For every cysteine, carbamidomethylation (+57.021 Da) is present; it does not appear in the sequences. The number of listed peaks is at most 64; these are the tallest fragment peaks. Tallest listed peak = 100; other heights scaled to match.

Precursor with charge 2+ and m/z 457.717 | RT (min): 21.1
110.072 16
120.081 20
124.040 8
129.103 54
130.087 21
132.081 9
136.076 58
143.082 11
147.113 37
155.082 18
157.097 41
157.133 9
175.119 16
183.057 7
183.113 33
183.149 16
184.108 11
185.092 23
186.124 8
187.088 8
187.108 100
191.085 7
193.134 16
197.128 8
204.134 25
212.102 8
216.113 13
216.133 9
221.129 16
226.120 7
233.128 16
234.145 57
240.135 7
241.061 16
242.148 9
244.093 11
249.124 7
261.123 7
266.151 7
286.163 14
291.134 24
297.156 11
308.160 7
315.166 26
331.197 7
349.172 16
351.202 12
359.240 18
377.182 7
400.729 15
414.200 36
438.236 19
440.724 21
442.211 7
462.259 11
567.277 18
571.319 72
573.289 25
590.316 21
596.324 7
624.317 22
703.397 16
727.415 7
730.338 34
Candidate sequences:
  SPYESFGK, secure
Mods: none | Formula: C42H59N9O14 | Calculated monoisotopic mass: 913.4181 Da | Bond coverage: 7 of 7 | Neutral mass: 913.419 Da
Annotated peaks: 147.113 [y1], 204.134 [y2], 351.202 [y3], 438.236 [y4], 567.277 [y5], 730.338 [y6], 414.200 [y7(2+)], 185.092 [b2], 129.103 [y1-18], 130.087 [y1-17], 186.124 [y2-18], 187.108 [y2-17], 157.097 [a2], 120.081 [immonium F], 136.076 [immonium Y]
Likely also present: NPLQLDSK/2 at m/z 457.75, with 212.102 [b2], 234.145 [y2], 349.172 [y3], 462.259 [y4], 590.316 [y5], 703.397 [y6]

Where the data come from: Peptides were produced with trypsin as the protease. Measured on Q Exactive HF (HCD).